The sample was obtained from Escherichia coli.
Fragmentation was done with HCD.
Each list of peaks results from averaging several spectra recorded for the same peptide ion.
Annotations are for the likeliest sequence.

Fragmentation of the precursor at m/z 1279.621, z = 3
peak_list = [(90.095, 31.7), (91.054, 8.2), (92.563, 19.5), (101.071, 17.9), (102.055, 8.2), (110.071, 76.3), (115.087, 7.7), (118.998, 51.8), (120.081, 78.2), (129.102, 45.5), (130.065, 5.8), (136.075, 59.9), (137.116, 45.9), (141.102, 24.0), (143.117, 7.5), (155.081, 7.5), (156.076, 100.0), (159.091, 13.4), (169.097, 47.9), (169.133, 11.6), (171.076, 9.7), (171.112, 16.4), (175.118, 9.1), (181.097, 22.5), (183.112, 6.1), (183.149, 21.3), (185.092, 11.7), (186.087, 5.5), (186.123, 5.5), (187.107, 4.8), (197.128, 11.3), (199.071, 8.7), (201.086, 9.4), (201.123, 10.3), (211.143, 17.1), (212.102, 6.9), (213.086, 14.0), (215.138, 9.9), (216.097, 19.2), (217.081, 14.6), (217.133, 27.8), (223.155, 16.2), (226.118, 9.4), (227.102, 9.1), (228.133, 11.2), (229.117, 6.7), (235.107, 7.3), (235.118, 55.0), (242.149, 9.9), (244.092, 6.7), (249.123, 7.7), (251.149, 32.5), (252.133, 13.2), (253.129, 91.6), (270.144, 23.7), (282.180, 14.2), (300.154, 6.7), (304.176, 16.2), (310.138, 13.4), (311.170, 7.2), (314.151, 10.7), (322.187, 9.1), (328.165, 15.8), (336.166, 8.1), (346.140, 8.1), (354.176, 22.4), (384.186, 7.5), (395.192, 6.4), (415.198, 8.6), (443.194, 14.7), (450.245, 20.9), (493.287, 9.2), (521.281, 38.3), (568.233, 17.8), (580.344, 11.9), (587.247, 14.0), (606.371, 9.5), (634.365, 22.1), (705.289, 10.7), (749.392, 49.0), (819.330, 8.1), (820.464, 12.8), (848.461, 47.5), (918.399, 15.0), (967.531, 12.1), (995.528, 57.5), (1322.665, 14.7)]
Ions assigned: [(102.055, "immonium E"), (110.071, "immonium H"), (120.081, "immonium F"), (141.102, "int(PA-CO)"), (156.076, "y1"), (169.097, "int(PA)"), (183.149, "int(PL-CO)"), (185.092, "int(SP)"), (197.128, "int(LT-H2O)"), (201.123, "int(ID-CO)"), (211.143, "int(PL)"), (213.086, "int(DP)"), (215.138, "int(LT)"), (216.097, "int(TN)"), (223.155, "a2"), (227.102, "int(EP)"), (229.117, "int(ID)"), (235.118, "y2-H2O"), (242.149, "int(LAG)"), (249.123, "int(FT)"), (251.149, "b2"), (252.133, "int(PAT-H2O)"), (253.129, "y2"), (270.144, "int(PAT)"), (300.154, "int(AID)"), (304.176, "b3-H2O"), (314.151, "int(PLC)"), (322.187, "b3"), (336.166, "y3-H2O"), (346.140, "int(LCE)"), (354.176, "y3"), (384.186, "int(PATN)"), (443.194, "int(PLCE)"), (450.245, "b5"), (493.287, "a6"), (521.281, "b6"), (580.344, "y5"), (606.371, "a7"), (634.365, "b7"), (705.289, "int(PLCEFD)"), (749.392, "b8"), (820.464, "a9"), (848.461, "b9"), (967.531, "a10"), (995.528, "b10"), (1322.665, "b13")]
Best match: HLAGAAIDVFPTEPATNSDPFTSPLCEFDNVLLTPH - fairly high, 90%
PTMs: none
Elemental formula: C173H258N42O55S
Theoretical neutral mass: 3835.8403 Da
Share of listed intensity explained: 64%
Backbone bonds with an ion: 13 of 35
Protein's organism: Escherichia coli
Residues the ladder does not order: H1-L2, G4-A5, P11-E13, P14-V31